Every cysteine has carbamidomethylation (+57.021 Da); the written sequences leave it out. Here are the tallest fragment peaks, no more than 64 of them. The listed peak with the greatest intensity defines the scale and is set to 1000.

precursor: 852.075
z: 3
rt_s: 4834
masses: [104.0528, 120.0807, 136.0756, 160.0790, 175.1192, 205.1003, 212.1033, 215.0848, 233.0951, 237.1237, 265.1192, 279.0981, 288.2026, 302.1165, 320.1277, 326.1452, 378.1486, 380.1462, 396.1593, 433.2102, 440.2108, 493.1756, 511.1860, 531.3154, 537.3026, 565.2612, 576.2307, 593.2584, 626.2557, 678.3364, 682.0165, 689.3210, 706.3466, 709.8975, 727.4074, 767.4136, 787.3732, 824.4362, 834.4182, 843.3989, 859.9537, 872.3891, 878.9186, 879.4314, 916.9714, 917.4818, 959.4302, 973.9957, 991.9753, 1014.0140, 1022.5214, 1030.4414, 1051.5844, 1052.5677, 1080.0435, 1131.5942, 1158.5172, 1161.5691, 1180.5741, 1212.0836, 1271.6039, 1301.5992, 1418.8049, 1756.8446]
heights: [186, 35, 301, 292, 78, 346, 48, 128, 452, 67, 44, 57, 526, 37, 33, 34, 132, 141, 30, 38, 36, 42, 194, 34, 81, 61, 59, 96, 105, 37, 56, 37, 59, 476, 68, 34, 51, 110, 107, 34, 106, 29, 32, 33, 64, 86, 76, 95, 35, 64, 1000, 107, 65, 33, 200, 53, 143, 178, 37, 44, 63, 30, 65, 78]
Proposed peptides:
1) MTYDPNNANDPNRPLNPNLDLR (99%)
Chemical formula: C107H168N34O37S
Share of listed intensity explained: 73%
Cleavages seen: 14 of 21
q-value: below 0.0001
Order taken from the database: P11-R13, P14-N16, P17-D20
Peak annotations:
Imm-M: 104.05
Imm-Y: 136.08
y1: 175.12
a2: 205.10
PN internal: 212.10
b2-H2O: 215.08
b2: 233.10
TY-CO internal: 237.12
TY internal: 265.12
YD internal: 279.10
y2: 288.20
PNN internal: 326.15
b3-H2O: 378.15
TYD internal: 380.15
b3: 396.16
b4-H2O: 493.18
b4: 511.19
PNNAND internal: 626.26
y12++: 709.90
y6: 727.41
y13++: 767.41
y14++: 824.44
y15++: 859.95
y16++: 916.97
y17++: 974.00
y18-NH3++: 1014.01
y18++: 1022.52
y9: 1051.58
y19++: 1080.04
y20++: 1161.57
y21++: 1212.08
y12: 1418.80

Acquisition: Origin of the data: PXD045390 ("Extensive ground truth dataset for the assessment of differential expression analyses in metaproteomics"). Proteolysis was carried out with trypsin. Instrument: Orbitrap Exploris 480; fragmentation: HCD.